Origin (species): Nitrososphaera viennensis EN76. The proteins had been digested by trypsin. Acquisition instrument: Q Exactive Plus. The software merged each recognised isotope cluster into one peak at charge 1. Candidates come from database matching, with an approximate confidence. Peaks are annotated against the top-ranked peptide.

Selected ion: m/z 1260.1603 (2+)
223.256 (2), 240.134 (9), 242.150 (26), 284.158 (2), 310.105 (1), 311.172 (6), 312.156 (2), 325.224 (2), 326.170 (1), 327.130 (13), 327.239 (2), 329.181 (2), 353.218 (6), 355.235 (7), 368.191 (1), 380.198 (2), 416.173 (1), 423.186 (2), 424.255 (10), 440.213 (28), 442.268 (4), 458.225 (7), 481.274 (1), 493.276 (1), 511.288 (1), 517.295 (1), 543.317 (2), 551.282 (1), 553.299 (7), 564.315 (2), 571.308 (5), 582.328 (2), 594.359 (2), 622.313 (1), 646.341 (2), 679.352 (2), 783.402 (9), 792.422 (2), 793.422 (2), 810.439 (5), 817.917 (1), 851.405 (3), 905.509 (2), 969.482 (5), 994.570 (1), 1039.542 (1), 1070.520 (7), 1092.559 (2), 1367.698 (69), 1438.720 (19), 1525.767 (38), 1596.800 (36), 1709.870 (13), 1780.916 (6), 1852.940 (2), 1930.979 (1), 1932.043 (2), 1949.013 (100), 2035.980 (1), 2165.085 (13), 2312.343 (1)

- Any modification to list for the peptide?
  No.

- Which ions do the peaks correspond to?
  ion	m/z
y4	517.295
y5	646.341
y6	783.402
y7	969.482
y8	1070.520
y11	1367.698
y12	1438.720
y13	1525.767
y14	1596.800
y15	1709.870
y16	1780.916
y18	1949.013
y19++	1039.542
y20	2165.085
b3	242.150
b4	355.235
b5	442.268
b6	571.308
b9	810.439
b11	994.570
y18-H2O	1930.979
b5-H2O	424.255
b6-H2O	553.299
b9-H2O	792.422
b10-H2O	905.509
a4	327.239
a6	543.317
internal PAA	240.134
internal PAAL	353.218
internal PAALAS	511.288

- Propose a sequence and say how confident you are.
    GAILSEPAALASAPSITWHELQEK: 0.99

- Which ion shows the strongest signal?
  The peak at m/z 1949.013 is y18: the last 18 residues (PAALASAPSITWHELQEK), charge 1+.

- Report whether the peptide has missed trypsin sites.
  Missed sites: 0.

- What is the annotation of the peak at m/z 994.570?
  m/z 994.570, ion b11, the first 11 residues (GAILSEPAALA), charge 1+.